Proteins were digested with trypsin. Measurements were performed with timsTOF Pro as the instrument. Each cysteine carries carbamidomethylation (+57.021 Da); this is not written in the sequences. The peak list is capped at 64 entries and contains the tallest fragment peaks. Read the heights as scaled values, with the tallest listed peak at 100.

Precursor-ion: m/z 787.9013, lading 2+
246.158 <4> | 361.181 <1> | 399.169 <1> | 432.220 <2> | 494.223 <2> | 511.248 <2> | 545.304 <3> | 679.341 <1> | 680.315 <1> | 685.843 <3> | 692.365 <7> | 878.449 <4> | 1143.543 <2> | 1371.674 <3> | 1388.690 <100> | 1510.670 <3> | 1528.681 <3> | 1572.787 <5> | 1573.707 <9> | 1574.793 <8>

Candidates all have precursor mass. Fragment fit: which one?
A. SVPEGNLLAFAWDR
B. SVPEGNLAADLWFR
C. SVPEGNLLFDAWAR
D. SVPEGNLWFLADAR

Candidate D.

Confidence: 99%
Fragment ions:
y12	1388.690
parent	1574.793
y6	692.365
y7	878.449
y2	246.158
y5	545.304
y12-NH3	1371.674
y12-H2O++	685.843
internal-PEGNL	511.248
y4	432.220
b7-NH3	680.315
b7-H2O	679.341
y3	361.181